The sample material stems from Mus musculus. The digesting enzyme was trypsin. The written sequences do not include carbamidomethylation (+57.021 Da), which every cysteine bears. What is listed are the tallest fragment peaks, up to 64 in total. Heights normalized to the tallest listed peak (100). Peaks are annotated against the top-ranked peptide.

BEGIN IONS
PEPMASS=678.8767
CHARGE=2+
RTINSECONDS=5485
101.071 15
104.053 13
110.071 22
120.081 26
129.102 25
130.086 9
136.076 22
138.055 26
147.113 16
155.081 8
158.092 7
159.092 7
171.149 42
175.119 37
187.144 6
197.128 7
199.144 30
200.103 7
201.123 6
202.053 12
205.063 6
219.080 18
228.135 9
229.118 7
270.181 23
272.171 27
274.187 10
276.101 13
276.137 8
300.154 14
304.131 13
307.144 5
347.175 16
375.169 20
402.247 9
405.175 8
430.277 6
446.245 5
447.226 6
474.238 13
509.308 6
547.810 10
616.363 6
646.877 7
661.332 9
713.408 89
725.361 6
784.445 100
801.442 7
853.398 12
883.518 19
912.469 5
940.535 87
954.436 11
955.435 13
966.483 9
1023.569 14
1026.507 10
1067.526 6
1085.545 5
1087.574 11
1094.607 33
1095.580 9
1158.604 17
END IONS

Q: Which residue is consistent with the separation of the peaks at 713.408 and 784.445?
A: Gap 71.037: alanine (A), residue mass 71.037.

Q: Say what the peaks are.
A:
175.119 → y1
274.187 → y2
430.277 → y4
713.408 → y6
784.445 → y7
883.518 → y8
940.535 → y9
1087.574 → y10
1158.604 → y11
199.144 → b2
270.181 → b3
474.238 → b5
158.092 → y1-NH3
1023.569 → y10-CH4SO
1094.607 → y11-CH4SO
509.308 → b6-CH4SO
966.483 → b10-H2O
171.149 → a2
446.245 → a5
646.877 → parent-CH4SO 2+
205.063 → internal-M[Oxidation]G
219.080 → internal-AM[Oxidation]
228.135 → internal-GVA
276.101 → internal-AM[Oxidation]G
304.131 → internal-M[Oxidation]GV
375.169 → internal-VAM[Oxidation]G
104.053 → immonium M
159.092 → immonium W

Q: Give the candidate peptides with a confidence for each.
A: VVAM[Oxidation]GVAPWGVVR
Estimated probability: 99%

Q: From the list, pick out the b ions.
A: b2, b3 and b5.

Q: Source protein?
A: Transient receptor potential cation channel subfamily M member 4 (Trpm4, Q7TN37), residues 184 to 196.

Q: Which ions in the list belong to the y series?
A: y1, y2, y4, y6, y7, y8, y9, y10 and y11.